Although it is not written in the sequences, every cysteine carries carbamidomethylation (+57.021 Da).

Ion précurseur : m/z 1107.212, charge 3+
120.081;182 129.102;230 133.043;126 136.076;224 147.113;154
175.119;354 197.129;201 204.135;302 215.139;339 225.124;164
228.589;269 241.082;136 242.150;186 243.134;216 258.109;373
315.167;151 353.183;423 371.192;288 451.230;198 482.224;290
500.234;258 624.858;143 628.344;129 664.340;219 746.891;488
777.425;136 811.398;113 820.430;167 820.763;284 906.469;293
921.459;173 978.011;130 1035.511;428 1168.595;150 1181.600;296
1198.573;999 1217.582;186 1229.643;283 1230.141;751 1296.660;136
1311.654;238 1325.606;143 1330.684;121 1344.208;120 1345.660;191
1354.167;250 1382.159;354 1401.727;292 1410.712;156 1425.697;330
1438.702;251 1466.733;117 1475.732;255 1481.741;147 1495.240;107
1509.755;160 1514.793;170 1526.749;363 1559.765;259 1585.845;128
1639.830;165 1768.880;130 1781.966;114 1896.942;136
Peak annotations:
175.119	y1
451.230	y3
664.340	y5
777.425	y6
906.469	y7
1035.511	y8
1198.573	y9
1311.654	y10
1425.697	y11
1526.749	y12
1639.830	y13
1768.880	y14
1896.942	y15
1296.660	y22(2+)
1354.167	y23(2+)
1410.712	y24(2+)
243.134	b2
371.192	b3
500.234	b4
1345.660	y23-NH3(2+)
225.124	b2-H2O
353.183	b3-H2O
482.224	b4-H2O
215.139	a2
242.150	internal LQ
258.109	internal QE
120.081	immonium F
136.076	immonium Y
Best candidate: ELQEIDSGISTHLQELTNIYEELNVFER (confident)
Modifications: none; Formula: C145H227N37O52; Monoisotopic mass: 3318.6256 Da; Neutral mass: 3318.614 Da

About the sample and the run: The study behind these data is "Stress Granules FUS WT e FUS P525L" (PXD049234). The sample was sourced from Homo sapiens. The sample: material: stress granule immunoprecipitate; genotype: FUS P525L; treatment: anti-GFP pull-down (GFP-G3BP1); stress: sodium arsenite 0.5 mM. For digestion, trypsin was used. Acquisition details: instrument Orbitrap Exploris 480, fragmentation HCD.